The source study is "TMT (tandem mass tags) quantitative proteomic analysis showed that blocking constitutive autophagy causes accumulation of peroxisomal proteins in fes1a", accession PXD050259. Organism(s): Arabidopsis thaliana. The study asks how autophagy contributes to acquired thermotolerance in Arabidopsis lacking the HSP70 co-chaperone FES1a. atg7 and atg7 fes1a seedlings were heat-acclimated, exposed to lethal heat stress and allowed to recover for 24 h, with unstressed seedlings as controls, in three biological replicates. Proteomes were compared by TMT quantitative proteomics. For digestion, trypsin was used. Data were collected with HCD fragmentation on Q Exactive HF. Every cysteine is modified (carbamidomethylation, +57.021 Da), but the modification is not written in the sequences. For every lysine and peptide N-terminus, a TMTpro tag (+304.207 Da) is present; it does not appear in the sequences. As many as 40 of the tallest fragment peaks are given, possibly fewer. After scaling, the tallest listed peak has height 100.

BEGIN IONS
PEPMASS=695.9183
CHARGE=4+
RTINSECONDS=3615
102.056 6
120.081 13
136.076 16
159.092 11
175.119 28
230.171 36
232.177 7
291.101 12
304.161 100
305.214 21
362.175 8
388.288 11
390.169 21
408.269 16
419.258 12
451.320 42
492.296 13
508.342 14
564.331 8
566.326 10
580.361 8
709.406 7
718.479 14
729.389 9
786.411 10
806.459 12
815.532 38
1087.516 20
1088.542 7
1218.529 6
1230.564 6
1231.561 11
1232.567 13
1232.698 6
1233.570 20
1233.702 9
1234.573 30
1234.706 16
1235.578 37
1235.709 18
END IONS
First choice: KMDLTAEELKEEK
Match confidence: high
Molecular formula: C98[13C]28H214N20[15N]8O37S
Theoretical neutral mass: 2779.6148 Da
Explained intensity: 14%
Backbone bonds with an ion: 4 of 12
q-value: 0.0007
Residues the ladder does not order: K1-D3, L4-K10
Interpreted peaks: 451.320 y1 | 580.361 y2 | 709.406 y3 | 492.296 b3 2+ | 102.056 immonium E | 305.214 intact tag